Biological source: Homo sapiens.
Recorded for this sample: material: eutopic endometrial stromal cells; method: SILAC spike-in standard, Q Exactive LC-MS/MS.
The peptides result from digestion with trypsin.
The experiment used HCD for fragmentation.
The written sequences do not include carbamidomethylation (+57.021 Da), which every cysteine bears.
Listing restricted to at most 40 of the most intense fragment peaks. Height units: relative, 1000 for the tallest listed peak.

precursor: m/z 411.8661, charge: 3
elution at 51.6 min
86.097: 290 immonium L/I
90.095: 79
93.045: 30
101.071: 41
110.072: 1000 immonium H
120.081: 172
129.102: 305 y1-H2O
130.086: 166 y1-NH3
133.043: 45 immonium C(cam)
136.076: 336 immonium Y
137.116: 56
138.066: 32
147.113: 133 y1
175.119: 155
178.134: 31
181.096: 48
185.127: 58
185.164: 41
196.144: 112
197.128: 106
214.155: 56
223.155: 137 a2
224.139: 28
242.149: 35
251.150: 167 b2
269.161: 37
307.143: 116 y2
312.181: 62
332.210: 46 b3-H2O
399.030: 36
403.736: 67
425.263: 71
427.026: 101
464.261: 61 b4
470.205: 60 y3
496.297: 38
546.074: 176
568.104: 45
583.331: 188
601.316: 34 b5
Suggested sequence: HLVNHYYCK
Probability: 99%
Chemical formula: C56H80N16O14S
Calculated mass: 1232.5761 Da
Precursor mass error: +0.3 ppm
Share of listed intensity explained: 60%
Cleavages seen: 6 of 8
Protein: BTB/POZ domain-containing protein KCTD7 (KCTD7, Q96MP8)
Position in protein: 270-278
Species: Homo sapiens
Measured neutral mass: 1232.576 Da
Order not fixed by the main ion series: H1-L2, V3-N4